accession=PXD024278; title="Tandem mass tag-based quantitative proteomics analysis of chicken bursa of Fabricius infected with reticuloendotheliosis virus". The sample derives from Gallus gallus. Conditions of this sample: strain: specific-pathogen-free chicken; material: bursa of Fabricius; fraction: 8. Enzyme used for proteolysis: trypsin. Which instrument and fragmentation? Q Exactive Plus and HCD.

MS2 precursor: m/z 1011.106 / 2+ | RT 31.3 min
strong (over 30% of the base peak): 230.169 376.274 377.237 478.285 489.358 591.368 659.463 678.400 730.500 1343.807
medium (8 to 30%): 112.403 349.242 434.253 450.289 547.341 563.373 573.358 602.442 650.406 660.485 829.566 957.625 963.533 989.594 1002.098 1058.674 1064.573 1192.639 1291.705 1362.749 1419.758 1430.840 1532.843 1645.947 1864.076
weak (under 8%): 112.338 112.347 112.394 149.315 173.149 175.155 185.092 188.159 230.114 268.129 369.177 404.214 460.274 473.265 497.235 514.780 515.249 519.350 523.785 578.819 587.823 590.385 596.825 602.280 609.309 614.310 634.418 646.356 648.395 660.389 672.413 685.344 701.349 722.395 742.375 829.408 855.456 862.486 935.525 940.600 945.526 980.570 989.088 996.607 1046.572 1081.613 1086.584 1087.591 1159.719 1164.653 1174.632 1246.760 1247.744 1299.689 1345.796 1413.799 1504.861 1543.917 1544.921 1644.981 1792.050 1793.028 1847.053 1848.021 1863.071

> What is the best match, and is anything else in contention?
(tmt)-FTISPSTTQVAGILK(tmt), probability 99%

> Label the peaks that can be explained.
185.092 (internal-SP), 230.114 (internal-TQ), 230.169 (tag ion), 349.242 (a1), 376.274 (y1), 377.237 (b1), 450.289 (a2), 460.274 (b2-H2O), 478.285 (b2), 489.358 (y2), 563.373 (a3), 573.358 (b3-H2O), 591.368 (b3), 602.442 (y3), 614.310 (internal-PSTTQV), 650.406 (a4), 659.463 (y4), 660.389 (b4-H2O), 672.413 (y11++), 678.400 (b4), 730.500 (y5), 829.566 (y6), 862.486 (b6), 940.600 (y7-NH3), 945.526 (b7-H2O), 957.625 (y7), 963.533 (b7), 1002.098 (p-H2O++), 1046.572 (b8-H2O), 1058.674 (y8), 1064.573 (b8), 1159.719 (y9), 1174.632 (b9-H2O), 1192.639 (b9), 1246.760 (y10), 1291.705 (b10), 1343.807 (y11), 1362.749 (b11), 1413.799 (y12-NH3), 1419.758 (b12), 1430.840 (y12), 1504.861 (a13), 1532.843 (b13), 1543.917 (y13), 1544.921 (y13 iso1), 1644.981 (y14), 1645.947 (b14)

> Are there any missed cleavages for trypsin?
There are none.

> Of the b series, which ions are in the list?
b1, b2, b3, b4, b6, b7, b8, b9, b10, b11, b12, b13 and b14.